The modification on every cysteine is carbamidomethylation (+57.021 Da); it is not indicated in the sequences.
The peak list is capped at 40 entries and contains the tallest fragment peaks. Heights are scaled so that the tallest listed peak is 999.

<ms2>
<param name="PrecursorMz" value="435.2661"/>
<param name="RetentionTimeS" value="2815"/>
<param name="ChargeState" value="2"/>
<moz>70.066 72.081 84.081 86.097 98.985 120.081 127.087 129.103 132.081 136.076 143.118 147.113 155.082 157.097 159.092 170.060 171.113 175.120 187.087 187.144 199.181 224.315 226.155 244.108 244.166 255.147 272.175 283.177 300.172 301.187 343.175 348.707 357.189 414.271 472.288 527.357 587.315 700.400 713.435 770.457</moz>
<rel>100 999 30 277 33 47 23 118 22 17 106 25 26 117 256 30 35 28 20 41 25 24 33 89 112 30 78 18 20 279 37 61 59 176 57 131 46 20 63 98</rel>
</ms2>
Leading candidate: VGWIIGPK
Certainty: high, 99%
Chemical formula: C43H68N10O9
Theoretical neutral mass: 868.5171 Da
Precursor error: +0.7 ppm
Backbone bonds with an ion: 7 of 7
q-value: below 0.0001
Source protein: Aminotransferase (OGH68_21660, A0ABY6IA23)
Neutral mass: 868.518 Da
Stretches of unproven order: none
Fragment assignments: 72.081 Imm-V; 301.187 y3; 86.097 Imm-L/I; 159.092 Imm-W; 414.271 y4; 527.357 y5; 129.103 a2; 157.097 b2; 244.166 y2; 143.118 internal IG-CO; 70.066 Imm-P; 770.457 y7; 244.108 internal GW; 272.175 internal WI-CO; 713.435 y6; 348.707 y6-NH3 2+; 357.189 internal GWI; 343.175 b3; 171.113 internal IG; 226.155 y2-H2O; 84.081 Imm-K-NH3; 155.082 internal GP; 147.113 y1; 127.087 internal GP-CO; 300.172 internal WI; 283.177 y3-H2O

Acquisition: Sampled organism(s): Streptomyces peucetius subsp. caesius. Peptides were produced with trypsin as the protease. For these measurements the instrument was Q Exactive HF and fragmentation was done by HCD.